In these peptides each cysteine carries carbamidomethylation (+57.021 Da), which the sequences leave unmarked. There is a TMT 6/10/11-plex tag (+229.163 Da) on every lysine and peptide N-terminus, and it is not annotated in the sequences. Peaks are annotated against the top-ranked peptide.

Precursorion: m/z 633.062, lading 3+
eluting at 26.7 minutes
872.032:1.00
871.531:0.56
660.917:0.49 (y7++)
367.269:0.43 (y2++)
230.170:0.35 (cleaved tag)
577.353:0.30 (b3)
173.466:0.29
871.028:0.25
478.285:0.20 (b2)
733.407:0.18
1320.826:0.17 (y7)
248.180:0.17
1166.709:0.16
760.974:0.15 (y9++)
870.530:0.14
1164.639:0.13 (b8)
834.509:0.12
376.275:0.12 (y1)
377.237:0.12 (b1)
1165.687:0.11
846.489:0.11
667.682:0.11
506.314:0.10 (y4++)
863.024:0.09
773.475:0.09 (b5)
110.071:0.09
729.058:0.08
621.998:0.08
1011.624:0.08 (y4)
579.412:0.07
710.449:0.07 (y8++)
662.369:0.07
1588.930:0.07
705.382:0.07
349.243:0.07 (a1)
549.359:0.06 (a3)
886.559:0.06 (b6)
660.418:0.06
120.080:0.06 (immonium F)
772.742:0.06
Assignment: FTVPVLYDKK
Posterior probability: 0.99
Other possibilities: none in contention
Modifications: only the fixed ones
Molecular formula: C83[13C]12H152N15[15N]3O21
Intensity explained: 44%
Backbone bonds with an ion: 7 of 9
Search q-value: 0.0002
Protein's organism: Chaetomium thermophilum
Measured neutral mass: 1896.164 Da

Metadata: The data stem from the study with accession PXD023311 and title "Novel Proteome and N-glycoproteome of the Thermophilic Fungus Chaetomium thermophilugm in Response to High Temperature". The analysed material came from Thermochaetoides thermophila. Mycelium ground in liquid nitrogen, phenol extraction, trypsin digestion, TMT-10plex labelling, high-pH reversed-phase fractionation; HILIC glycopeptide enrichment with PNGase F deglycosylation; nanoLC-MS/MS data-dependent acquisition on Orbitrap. Conditions of this sample: strain: CGMCC 3.17990; material: mycelium; medium: CCM medium; time: 3 days growth; temperature: 30, 50 and 55 °C mixed in one TMT set; fraction: 9. Enzymatic digestion was performed using trypsin. Spectra were acquired by HCD fragmentation; the instrument was Q Exactive Plus.